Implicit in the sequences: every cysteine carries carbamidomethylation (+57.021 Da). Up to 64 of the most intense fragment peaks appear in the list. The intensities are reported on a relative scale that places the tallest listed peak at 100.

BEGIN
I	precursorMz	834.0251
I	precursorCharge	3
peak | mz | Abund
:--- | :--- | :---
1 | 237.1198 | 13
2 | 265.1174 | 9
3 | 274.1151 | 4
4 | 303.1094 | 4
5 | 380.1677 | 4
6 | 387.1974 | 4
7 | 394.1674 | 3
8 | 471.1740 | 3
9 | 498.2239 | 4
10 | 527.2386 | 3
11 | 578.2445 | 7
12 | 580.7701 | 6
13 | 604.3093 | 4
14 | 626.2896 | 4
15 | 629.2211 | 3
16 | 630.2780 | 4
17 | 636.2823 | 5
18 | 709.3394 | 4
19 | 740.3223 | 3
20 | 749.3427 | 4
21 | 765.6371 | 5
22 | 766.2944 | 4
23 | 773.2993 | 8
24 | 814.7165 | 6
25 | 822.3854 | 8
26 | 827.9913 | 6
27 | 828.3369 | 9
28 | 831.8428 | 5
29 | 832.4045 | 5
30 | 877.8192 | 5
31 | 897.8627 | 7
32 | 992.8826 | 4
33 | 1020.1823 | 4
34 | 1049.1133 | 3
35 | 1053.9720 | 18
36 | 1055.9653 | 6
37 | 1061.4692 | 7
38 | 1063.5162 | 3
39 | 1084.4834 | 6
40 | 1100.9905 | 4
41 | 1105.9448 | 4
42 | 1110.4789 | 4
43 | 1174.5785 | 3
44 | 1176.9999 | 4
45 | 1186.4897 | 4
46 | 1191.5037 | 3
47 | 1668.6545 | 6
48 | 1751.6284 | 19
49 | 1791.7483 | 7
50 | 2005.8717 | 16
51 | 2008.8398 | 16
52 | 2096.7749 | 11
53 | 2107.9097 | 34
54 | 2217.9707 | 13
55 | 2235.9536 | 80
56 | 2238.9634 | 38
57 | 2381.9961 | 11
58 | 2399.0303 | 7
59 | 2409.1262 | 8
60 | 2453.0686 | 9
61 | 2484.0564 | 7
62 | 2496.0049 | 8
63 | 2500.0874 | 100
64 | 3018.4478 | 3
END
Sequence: unidentified
Neutral mass: 2499.053 Da

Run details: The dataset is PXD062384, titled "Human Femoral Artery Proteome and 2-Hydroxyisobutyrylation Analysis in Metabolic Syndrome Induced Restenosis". Sample source (organism): Homo sapiens. Protease used: trypsin. Analysis was carried out on timsTOF Pro. Charge deconvolution was applied to those fragments whose charge was readable.